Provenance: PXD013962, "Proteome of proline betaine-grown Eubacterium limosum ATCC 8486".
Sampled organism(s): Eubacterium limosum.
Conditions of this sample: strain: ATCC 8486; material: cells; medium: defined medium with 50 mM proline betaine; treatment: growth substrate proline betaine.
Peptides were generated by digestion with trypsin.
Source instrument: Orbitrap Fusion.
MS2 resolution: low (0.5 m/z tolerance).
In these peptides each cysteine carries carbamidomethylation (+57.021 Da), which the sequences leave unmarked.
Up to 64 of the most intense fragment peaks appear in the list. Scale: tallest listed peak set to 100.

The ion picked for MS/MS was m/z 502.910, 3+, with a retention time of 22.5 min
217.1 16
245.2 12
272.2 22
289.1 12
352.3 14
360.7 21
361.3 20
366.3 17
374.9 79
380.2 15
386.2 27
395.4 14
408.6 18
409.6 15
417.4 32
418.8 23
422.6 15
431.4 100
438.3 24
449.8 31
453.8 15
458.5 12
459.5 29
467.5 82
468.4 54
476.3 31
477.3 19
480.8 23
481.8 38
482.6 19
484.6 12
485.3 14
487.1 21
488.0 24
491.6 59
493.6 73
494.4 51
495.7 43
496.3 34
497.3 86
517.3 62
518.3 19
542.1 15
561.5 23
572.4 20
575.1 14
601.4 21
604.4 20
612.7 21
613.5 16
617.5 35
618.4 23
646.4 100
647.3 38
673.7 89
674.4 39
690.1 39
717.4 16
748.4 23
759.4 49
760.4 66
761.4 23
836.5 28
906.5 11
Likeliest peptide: KGDHYFIEMNPR
Reliability: confident, 99%
Calculated monoisotopic mass: 1505.7085 Da
Intensity explained: 38%
Cleavages seen: 8 of 11
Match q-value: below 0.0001
Measured neutral mass: 1505.708 Da
Order taken from the database: G2-H4, P11-R12
Ions assigned: 272.2 [y2] | 374.9 [b6^2 or b9^3] | 380.2 [y6^2] | 386.2 [y3] | 431.4 [b7^2] | 438.3 [b4] | 453.8 [y7^2] | 495.7 [b8^2] | 497.3 [precursor-H2O^3] | 517.3 [y4] | 518.3 [y4 isotope] | 561.5 [b9^2] | 601.4 [b5] | 646.4 [y5] | 647.3 [y5 isotope] | 690.1 [y11^2] | 748.4 [b6] | 759.4 [y6] | 906.5 [y7]